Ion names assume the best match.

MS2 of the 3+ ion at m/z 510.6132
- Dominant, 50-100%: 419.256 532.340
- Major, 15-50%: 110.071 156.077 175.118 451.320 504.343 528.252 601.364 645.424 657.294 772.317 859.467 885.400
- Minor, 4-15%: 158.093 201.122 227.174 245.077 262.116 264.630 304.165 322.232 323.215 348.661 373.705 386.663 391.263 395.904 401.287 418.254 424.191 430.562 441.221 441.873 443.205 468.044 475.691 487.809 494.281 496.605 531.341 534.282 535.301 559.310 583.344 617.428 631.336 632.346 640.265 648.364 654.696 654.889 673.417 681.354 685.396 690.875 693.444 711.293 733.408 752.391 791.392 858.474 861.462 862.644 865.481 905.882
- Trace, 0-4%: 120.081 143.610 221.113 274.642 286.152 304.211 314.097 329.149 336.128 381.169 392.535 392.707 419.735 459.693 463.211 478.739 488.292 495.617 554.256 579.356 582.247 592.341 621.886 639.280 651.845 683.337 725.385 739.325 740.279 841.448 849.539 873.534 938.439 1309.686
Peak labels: {"175.118": "y1 +R", "304.165": "y2 +E", "441.221": "y3 +H", "221.113": "y3(2+)", "528.252": "y4 +S", "264.630": "y4(2+)", "657.294": "y5 +E", "329.149": "y5(2+)", "772.317": "y6 +D", "386.663": "y6(2+)", "885.400": "y7 +L", "443.205": "y7(2+)", "419.256": "b1 +(tmtpro)-N", "532.340": "b2 +L", "645.424": "b3 +I", "873.534": "b5 +LD", "158.093": "y1-NH3", "286.152": "y2-H2O", "424.191": "y3-NH3", "639.280": "y5-H2O", "640.265": "y5-NH3", "391.263": "a1", "504.343": "a2", "617.428": "a3", "227.174": "internal LI", "245.077": "internal DE", "110.071": "imm(H)"}
Best match: (tmtpro)-NLILDESHER
Conf.: very strong
Modified residues: a TMTpro tag on the N-terminus
Molecular formula: C59[13C]7H109N17[15N]2O22
Error: +0.5 ppm
Explained intensity: 55%
Backbone bonds with an ion: 9 of 9
Protein: U6 snRNA-associated Sm-like protein LSm8 (LSM8, O95777)
Location: 35-44
Organism: Homo sapiens
Termini: one end was not made by the enzyme
Residues whose order the peaks leave open: none

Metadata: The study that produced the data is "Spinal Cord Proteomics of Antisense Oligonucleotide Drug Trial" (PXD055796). Species: Homo sapiens. The proteins were cleaved with trypsin. For these measurements the instrument was Orbitrap Astral and fragmentation was done by HCD.